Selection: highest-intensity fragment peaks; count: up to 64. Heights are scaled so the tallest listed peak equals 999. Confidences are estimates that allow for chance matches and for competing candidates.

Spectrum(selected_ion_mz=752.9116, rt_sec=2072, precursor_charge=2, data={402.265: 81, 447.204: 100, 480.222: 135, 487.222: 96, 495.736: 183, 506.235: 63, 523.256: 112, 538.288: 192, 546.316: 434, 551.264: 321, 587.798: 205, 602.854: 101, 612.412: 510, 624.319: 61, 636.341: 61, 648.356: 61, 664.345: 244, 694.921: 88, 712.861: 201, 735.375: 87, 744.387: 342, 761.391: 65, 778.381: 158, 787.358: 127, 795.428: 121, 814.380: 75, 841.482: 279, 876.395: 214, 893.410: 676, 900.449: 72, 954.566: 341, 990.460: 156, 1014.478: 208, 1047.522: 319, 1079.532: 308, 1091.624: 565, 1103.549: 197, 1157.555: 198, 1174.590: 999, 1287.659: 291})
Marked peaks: y4 = 402.265 | y6 = 612.412 | y8 = 841.482 | y9 = 954.566 | y10 = 1091.624 | y10^2 = 546.316 | y11^2 = 602.854 | b5 = 551.264 | b6 = 664.345 | b7 = 778.381 | b8 = 893.410 | b8^2 = 447.204 | b9 = 990.460 | b9^2 = 495.736 | b10 = 1103.549 | b11 = 1174.590 | b11^2 = 587.798 | b12 = 1287.659 | b8-17 = 876.395 | b9-17^2 = 487.222 | b11-17 = 1157.555 | p-17^2 = 744.387 | int(HLND) = 480.222
Possible sequences:
- NGEIHLNDPLAIAK - 0.99
PTMs: none | Mass error: +2.7 ppm | Intensity explained: 75% | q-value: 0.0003 | Measured neutral mass: 1503.809 Da

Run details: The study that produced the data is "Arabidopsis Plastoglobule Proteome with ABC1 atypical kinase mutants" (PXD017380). The biological material was derived from Arabidopsis thaliana. Sample conditions: strain: Col-0; time: 2.5 weeks growth; medium: soil, 16 hour photoperiod. The peptides come from proteins digested with trypsin. Data were collected on Q Exactive.